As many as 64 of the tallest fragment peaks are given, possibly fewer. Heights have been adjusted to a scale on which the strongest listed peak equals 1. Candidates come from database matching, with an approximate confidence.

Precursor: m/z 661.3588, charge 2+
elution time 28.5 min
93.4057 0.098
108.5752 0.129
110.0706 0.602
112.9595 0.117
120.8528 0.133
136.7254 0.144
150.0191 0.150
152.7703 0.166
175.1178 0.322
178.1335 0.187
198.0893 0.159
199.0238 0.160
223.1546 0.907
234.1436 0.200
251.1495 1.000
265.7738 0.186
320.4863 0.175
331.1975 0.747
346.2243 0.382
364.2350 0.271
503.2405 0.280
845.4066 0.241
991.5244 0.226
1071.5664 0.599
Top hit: HLIIVQDGDPSK
Probability: 0.99
Mods: none
Calculated monoisotopic mass: 1320.7038 Da
Error: -0.5 ppm
Matched intensity: 72%
Bonds covered: 6 of 11
Precursor neutral mass: 1320.703 Da
Termini: one end was not made by the enzyme
Residues whose order the peaks leave open: H1-L2, V5-D7, G8-D9, S11-K12
Ions assigned:
m/z 251.1495: b2
m/z 223.1546: a2
m/z 331.1975: y3
m/z 110.0706: Imm-H
m/z 1071.5664: y10
m/z 346.2243: b3-H2O
m/z 503.2405: y5
m/z 364.2350: b3
m/z 845.4066: y8
m/z 991.5244: b9
m/z 234.1436: y2

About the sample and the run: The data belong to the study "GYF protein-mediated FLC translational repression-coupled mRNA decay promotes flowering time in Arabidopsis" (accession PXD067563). The sample comes from Arabidopsis thaliana. The proteins underwent trypsin digestion. Recorded with HCD fragmentation (instrument: Orbitrap Eclipse).